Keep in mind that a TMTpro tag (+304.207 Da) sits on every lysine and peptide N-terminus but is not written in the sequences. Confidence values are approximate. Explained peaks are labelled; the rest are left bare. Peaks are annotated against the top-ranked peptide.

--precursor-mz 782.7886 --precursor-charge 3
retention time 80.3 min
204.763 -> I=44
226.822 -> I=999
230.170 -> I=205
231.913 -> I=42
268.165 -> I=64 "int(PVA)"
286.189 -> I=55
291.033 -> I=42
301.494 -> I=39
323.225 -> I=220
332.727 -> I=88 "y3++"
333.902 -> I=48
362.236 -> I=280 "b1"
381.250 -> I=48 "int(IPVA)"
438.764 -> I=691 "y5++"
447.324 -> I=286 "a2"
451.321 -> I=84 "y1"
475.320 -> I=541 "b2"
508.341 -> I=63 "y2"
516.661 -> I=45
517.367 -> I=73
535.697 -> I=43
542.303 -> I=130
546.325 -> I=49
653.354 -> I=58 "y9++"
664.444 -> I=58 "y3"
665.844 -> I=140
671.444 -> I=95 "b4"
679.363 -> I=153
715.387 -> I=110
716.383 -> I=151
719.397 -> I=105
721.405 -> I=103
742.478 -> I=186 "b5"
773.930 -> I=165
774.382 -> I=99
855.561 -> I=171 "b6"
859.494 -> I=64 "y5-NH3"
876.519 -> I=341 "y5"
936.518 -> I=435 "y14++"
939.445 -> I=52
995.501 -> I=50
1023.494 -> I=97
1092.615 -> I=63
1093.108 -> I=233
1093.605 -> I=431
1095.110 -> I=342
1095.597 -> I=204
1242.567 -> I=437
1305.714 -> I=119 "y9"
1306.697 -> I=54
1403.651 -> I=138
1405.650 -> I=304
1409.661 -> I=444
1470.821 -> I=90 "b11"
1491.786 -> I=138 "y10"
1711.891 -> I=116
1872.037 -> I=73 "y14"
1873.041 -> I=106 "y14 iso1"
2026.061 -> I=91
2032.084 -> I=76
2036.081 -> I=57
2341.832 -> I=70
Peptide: GIPVALWTVNDPDRGK (99%)
Precursor mass error: +3.7 ppm
Share of listed intensity explained: 39%
Bonds covered: 10 of 15
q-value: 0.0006
Source protein: GP-PDE domain-containing protein (Bd2198, Q6ML24)
Protein positions: 228-243
Observed mass: 2345.344 Da
Residues the ladder does not order: P3-V4, T8-D11, P12-D13

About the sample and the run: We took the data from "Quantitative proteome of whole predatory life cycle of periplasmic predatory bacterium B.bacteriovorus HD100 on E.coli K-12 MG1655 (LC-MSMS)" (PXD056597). The sample was prepared from Bdellovibrio bacteriovorus HD100. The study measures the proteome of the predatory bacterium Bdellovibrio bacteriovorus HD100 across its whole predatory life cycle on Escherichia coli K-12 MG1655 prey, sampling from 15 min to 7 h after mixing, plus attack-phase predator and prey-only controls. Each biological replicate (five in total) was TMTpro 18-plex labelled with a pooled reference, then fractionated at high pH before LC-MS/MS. Experimental condition: strain: HD100 and K-12 MG1655; material: cell pellet; genotype: wild type; medium: Ca/HEPES buffer. The enzyme used for digestion was trypsin. Instrument of acquisition: Orbitrap Fusion Lumos.